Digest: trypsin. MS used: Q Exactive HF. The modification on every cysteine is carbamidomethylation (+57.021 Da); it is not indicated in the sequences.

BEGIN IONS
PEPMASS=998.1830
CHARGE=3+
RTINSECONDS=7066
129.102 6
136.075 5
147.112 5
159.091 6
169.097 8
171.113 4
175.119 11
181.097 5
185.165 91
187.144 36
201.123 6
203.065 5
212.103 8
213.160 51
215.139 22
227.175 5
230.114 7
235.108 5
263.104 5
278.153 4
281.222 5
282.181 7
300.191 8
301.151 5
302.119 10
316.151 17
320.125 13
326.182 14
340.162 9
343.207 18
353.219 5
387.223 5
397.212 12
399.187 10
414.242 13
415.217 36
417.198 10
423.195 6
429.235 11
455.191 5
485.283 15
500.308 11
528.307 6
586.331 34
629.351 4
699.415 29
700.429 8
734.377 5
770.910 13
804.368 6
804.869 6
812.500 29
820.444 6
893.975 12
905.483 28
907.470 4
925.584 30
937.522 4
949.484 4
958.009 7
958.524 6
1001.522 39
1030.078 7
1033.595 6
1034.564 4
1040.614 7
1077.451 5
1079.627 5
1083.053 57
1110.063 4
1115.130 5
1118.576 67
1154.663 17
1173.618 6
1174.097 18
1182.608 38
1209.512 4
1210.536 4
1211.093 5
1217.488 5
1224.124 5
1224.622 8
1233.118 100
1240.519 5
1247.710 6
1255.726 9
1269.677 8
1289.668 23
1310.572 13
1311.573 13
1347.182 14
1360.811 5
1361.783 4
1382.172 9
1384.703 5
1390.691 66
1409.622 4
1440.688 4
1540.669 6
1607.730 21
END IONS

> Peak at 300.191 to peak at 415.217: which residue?
The interval measures 115.026 and matches aspartate (D), residue mass 115.027.

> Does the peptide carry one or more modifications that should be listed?
No, nothing to report.

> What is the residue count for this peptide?
It has 27 residues.

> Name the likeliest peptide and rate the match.
LVSDITQAYSQFVRDDNDILITAAPAR (confidence 0.99)

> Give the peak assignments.
136.075 is imm. Y, 169.097 is int(AP), 175.119 is y(1), 185.165 is a(2), 187.144 is int(IT-CO), 203.065 is int(SD), 212.103 is int(TQ-H2O), 213.160 is b(2), 215.139 is int(IT), 227.175 is int(IL), 230.114 is int(TQ), 235.108 is int(AY), 282.181 is b(3)-H2O, 300.191 is b(3), 301.151 is int(TQA), 316.151 is int(SDI), 326.182 is y(3)-NH3, 343.207 is y(3), 387.223 is a(4), 397.212 is b(4)-H2O, 414.242 is y(4), 415.217 is b(4), 417.198 is int(SDIT), 485.283 is y(5), 500.308 is a(5), 528.307 is b(5), 586.331 is y(6), 629.351 is b(6), 699.415 is y(7), 770.910 is y(14)²⁺, 812.500 is y(8), 820.444 is y(15)²⁺, 893.975 is y(16)²⁺, 925.584 is y(9), 949.484 is y(17)-NH3²⁺, 958.009 is y(17)²⁺, 1001.522 is y(18)²⁺, 1040.614 is y(10), 1083.053 is y(19)²⁺, 1110.063 is y(20)-NH3²⁺, 1118.576 is y(20)²⁺, 1154.663 is y(11), 1174.097 is y(21)-NH3²⁺, 1182.608 is y(21)²⁺, 1224.124 is y(22)-H2O²⁺, 1224.622 is y(22)-NH3²⁺, 1233.118 is y(22)²⁺, 1269.677 is y(12), 1289.668 is y(23)²⁺, 1347.182 is y(24)²⁺, 1382.172 is y(25)-NH3²⁺, 1384.703 is y(13), 1390.691 is y(25)²⁺

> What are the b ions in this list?
b2, b3, b4, b5 and b6.